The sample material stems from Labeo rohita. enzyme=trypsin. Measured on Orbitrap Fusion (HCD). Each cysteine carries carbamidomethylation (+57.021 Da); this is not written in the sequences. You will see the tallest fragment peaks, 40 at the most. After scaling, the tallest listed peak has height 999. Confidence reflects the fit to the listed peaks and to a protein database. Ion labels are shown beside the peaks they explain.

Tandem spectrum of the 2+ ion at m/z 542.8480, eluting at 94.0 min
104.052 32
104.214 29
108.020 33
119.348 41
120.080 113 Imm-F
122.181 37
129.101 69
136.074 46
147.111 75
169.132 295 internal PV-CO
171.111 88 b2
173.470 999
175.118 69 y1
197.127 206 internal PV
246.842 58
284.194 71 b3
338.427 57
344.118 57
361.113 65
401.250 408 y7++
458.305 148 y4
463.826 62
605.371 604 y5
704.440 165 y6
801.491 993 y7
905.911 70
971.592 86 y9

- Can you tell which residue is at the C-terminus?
  Arginine (R)

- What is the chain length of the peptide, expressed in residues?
  Number of residues: 10.

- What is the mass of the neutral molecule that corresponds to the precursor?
  1083.681 Da [(m/z − 1.00728) × 2].

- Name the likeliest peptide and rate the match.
  LGLPVFGILR
Confidence in the match: 99%

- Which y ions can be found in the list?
  y1, y4, y5, y6, y7 and y9.

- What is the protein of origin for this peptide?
  3-ketoacyl-peroxisomal (ROHU_028456, A0A498LP08), residues 272 to 281; the same sequence is also encoded elsewhere (other genes: 1).

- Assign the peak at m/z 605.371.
  Assignment for m/z 605.371: y5, i.e. the last 5 residues (FGILR), charge 1+.

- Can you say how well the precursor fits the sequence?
  theoretical_mz=542.8475; error=+0.9 ppm.